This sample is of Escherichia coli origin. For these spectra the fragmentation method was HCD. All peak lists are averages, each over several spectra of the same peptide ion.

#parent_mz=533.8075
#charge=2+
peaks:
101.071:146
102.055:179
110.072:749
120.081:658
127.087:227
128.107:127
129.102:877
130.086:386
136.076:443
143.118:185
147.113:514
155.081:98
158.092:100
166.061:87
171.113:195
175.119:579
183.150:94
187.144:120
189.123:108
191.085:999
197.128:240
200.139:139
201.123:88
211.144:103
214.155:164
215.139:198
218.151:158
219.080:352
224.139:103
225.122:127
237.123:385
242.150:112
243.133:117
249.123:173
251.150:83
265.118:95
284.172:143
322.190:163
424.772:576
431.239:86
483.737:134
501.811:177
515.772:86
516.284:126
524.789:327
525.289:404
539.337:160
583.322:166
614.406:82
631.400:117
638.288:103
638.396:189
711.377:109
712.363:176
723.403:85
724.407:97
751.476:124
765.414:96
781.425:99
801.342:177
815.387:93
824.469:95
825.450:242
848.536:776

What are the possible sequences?
M[Oxidation]APLVHALAK, firm, 99%

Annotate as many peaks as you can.
y1 = 147.113 | y2 = 218.151 | y5 = 539.337 | y6 = 638.396 | y7 = 751.476 | y8 = 848.536 | y8^2+ = 424.772 | b2 = 219.080 | y1-H2O = 129.102 | y1-NH3 = 130.086 | y2-H2O = 200.139 | y2-NH3 = 201.123 | b2-CH4SO = 155.081 | a2 = 191.085 | precursor-CH4SO^2+ = 501.811 | precursor-NH3^2+ = 525.289 | int HAL = 322.190 | int PLVHAL = 631.400 | immonium H = 110.072

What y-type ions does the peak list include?
y1, y2, y5, y6, y7 and y8.

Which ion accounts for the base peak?
It is a2 at m/z 191.085: the first 2 residues (MA), charge 1+, minus CO.

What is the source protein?
UDP-N-acetylglucosamine 2-epimerase (wecB, P27828), residues 16 to 25.